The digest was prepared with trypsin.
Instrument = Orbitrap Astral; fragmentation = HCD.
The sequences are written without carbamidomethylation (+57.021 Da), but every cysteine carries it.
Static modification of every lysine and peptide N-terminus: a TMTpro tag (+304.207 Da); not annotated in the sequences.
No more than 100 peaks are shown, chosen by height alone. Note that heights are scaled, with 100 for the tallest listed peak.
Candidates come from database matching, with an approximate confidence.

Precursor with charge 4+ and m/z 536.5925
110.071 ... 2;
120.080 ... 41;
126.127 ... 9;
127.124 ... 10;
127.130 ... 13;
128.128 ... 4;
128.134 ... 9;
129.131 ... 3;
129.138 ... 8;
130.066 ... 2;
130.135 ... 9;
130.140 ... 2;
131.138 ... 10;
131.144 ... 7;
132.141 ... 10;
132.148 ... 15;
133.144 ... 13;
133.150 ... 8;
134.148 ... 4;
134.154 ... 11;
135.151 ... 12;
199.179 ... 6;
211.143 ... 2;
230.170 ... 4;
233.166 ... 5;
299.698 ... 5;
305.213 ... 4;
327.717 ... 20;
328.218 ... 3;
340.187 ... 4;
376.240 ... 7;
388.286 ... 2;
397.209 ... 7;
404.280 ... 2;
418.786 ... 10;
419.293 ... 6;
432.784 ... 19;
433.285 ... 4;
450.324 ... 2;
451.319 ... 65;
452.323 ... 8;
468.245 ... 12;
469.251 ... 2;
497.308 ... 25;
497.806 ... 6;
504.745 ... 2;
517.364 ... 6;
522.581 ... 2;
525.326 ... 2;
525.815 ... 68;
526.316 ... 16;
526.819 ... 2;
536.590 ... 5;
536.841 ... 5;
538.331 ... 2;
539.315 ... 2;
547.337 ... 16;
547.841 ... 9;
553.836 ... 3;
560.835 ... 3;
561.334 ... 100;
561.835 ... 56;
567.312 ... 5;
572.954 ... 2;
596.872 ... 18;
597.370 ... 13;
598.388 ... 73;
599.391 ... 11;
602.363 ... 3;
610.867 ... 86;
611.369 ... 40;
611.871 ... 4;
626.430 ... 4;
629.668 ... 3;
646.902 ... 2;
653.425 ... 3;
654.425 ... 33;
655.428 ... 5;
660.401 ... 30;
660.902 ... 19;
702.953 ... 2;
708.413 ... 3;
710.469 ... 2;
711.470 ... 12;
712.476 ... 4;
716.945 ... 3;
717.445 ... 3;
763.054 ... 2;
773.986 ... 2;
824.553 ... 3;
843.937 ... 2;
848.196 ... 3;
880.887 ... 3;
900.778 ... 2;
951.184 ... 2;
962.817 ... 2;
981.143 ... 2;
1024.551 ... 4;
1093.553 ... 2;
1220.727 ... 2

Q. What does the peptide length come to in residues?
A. Length: 14 residues.

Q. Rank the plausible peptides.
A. VLHPLEGAVVIIFK [99%]

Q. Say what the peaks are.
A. 110.071 imm. H; 120.080 imm. F; 126.127 tag reporter; 127.124 tag reporter; 127.130 tag reporter; 128.128 tag reporter; 128.134 tag reporter; 129.131 tag reporter; 129.138 tag reporter; 130.135 tag reporter; 130.140 tag reporter; 131.138 tag reporter; 131.144 tag reporter; 132.141 tag reporter; 132.148 tag reporter; 133.144 tag reporter; 133.150 tag reporter; 134.148 tag reporter; 134.154 tag reporter; 135.151 tag reporter; 211.143 PL internal; 299.698 y2++; 305.213 whole tag; 327.717 b3++; 328.218 b3++ iso1; 340.187 PLE internal; 376.240 b4++; 397.209 PLEG internal; 404.280 b1; 432.784 b5++; 433.285 b5++ iso1; 451.319 y1; 452.323 y1 iso1; 468.245 PLEGA internal; 469.251 PLEGA internal iso1; 497.308 b6++; 497.806 b6++ iso1; 517.364 b2; 525.815 b7++; 526.316 b7++ iso1; 526.819 b7++ iso2; 536.590 parent++++; 536.841 parent++++ iso1; 561.334 b8++; 561.835 b8++ iso1; 567.312 PLEGAV internal; 598.388 y2; 599.391 y2 iso1; 610.867 b9++; 611.369 b9++ iso1; 611.871 b9++ iso2; 626.430 a3; 654.425 b3; 655.428 b3 iso1; 660.401 b10++; 660.902 b10++ iso1; 711.470 y3; 712.476 y3 iso1; 716.945 b11++; 717.445 b11++ iso1; 824.553 y4; 1220.727 b9

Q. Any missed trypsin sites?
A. No site was missed.

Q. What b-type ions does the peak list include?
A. b1, b2, b3, b4, b5, b6, b7, b8, b9, b10 and b11.

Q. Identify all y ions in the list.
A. y1, y2, y3 and y4.

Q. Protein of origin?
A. CD166 antigen (ALCAM, Q13740), residues 176 to 189.